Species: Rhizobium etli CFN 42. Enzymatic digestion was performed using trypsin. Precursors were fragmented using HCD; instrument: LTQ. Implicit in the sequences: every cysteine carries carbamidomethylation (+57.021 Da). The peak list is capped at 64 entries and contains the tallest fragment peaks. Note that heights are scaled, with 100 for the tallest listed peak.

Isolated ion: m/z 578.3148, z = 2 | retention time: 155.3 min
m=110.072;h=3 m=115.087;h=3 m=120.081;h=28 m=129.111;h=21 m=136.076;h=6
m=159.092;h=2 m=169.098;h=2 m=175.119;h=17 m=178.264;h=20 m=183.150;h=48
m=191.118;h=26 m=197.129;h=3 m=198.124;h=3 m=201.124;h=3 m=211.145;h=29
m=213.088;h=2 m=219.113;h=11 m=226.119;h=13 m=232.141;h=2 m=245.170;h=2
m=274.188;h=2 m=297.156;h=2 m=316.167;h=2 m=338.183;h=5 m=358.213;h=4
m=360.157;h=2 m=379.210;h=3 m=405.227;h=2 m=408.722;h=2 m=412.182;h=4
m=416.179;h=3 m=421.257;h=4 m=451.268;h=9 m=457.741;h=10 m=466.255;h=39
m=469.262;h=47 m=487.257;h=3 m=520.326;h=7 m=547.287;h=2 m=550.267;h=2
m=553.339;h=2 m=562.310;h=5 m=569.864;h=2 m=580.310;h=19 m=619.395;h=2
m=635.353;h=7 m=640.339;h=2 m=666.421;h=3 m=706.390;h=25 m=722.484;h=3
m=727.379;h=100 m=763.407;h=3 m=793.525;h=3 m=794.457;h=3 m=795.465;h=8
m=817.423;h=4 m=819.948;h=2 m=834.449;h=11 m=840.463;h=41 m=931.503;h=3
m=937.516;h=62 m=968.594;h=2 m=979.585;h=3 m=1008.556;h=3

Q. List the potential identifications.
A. FAPLFELYR
Conf.: 0.99

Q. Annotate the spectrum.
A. 175.119 = y1 | 338.183 = y2 | 451.268 = y3 | 580.310 = y4 | 727.379 = y5 | 840.463 = y6 | 937.516 = y7 | 469.262 = y7++ | 1008.556 = y8 | 219.113 = b2 | 316.167 = b3 | 191.118 = a2 | 169.098 = internal AP | 183.150 = internal PL-CO | 211.145 = internal PL | 358.213 = internal PLF | 487.257 = internal PLFE | 763.407 = internal PLFELY | 120.081 = Imm-F | 136.076 = Imm-Y

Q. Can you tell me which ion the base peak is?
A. The ion y5 gives the peak at m/z 727.379; it corresponds to the last 5 residues (FELYR), charge 1+.

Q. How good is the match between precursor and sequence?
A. m/z calculated: 578.3135. Resulting error: +2.3 ppm.